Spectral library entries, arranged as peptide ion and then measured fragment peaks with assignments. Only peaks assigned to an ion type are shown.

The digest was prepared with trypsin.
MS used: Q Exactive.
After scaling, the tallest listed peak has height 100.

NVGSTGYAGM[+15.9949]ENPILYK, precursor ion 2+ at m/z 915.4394
186.124	100	a2
197.092	8	b2-NH3
211.144	5	int PI
214.119	85	b2
271.140	23	b3
310.177	55	y2
324.228	8	int PIL
423.260	41	y3
448.146	7	int GM[+15.9949]EN
633.396	41	y5
1016.535	33	y9-CH4SO
1080.536	26	y9
1081.546	33	y9 isotope
1087.571	21	y10-CH4SO
1151.574	46	y10
1371.667	13	y12
1552.768	11	y15-CH4SO
Reliability: 99%

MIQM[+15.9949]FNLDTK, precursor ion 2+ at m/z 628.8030
217.137	100	a2
228.134	34	int NL
245.132	10	b2
248.162	54	y2
363.187	11	y3
476.280	9	y4
667.297	8	b5
737.388	25	y6
995.464	12	y8-NH3
Reliability: 98%

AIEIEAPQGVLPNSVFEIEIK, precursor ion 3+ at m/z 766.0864
157.134	80	a2
159.113	8	int SV-CO
185.128	73	b2
187.107	6	int SV
202.083	6	int NS
212.103	31	int PN
215.139	19	int IE-CO
219.150	43	int VF-CO
225.123	7	int IE-H2O
226.119	47	int PQ
243.134	25	int IE
247.144	18	int VF
249.124	8	int FE-CO
260.197	22	y2
277.119	11	int FE
281.126	6	int PNS-H2O
283.141	39	int PQG
299.136	10	int PNS
314.171	60	b3
371.229	18	y3-H2O
382.209	37	int PQGV
389.239	8	y3
398.205	9	int PNSV
443.214	8	int EIEA
495.293	23	int PQGVL
502.327	10	y4
519.245	7	int FEIE
556.301	9	b5
588.324	9	y10(2+)
627.334	29	b6
778.439	30	y6
909.470	20	b9
964.537	21	y8
1078.578	21	y9
1175.628	100	y10
1288.703	9	y11
Reliability: 98%

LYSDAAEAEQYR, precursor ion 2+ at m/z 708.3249
158.093	3	y1-NH3
175.120	17	y1
201.088	3	int AE
203.066	4	int SD
249.160	81	a2
251.103	4	int YS
258.109	3	int EQ
272.124	2	int AAE
274.104	15	int SDA
277.156	25	b2
338.182	4	y2
345.142	4	int SDAA
348.119	4	int YSD-H2O
366.130	12	int YSD
461.199	3	b4-H2O
466.241	13	y3
479.212	4	b4
595.286	15	y4
666.321	38	y5
795.365	34	y6
866.404	46	y7
937.441	36	y8
1052.467	24	y9
1139.499	100	y10
1302.572	8	y11
Reliability: 99%